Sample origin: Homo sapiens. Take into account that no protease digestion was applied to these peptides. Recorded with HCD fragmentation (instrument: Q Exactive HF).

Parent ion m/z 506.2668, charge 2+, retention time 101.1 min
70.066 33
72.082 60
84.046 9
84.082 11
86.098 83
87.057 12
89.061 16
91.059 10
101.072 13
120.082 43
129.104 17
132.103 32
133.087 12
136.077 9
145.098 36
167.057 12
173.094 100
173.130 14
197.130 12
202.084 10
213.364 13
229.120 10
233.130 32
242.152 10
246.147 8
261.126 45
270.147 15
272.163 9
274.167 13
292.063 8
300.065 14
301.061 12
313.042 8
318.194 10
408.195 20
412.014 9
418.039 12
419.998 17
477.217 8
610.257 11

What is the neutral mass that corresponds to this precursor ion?
1010.519 Da. Working: subtract the proton mass 1.00728 from the m/z, then multiply by 2.

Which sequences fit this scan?
TAVPYFSNL
Conf.: confident

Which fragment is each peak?
70.066 = imm(P), 72.082 = imm(V), 86.098 = imm(L/I), 87.057 = imm(N), 120.082 = imm(F), 132.103 = y1, 136.077 = imm(Y), 145.098 = a2, 173.094 = b2, 197.130 = VP internal, 202.084 = SN internal, 229.120 = y2-NH3, 233.130 = PY-CO internal, 246.147 = y2, 261.126 = PY internal, 272.163 = b3, 408.195 = PYF internal

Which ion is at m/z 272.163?
m/z 272.163, ion b3, the first 3 residues (TAV), charge 1+.

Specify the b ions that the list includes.
b2 and b3.

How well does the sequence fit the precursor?
m/z calculated: 506.2609. Resulting error: +11.6 ppm.

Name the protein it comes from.
Protein CLEC16A (CLEC16A, Q2KHT3), residues 215 to 223.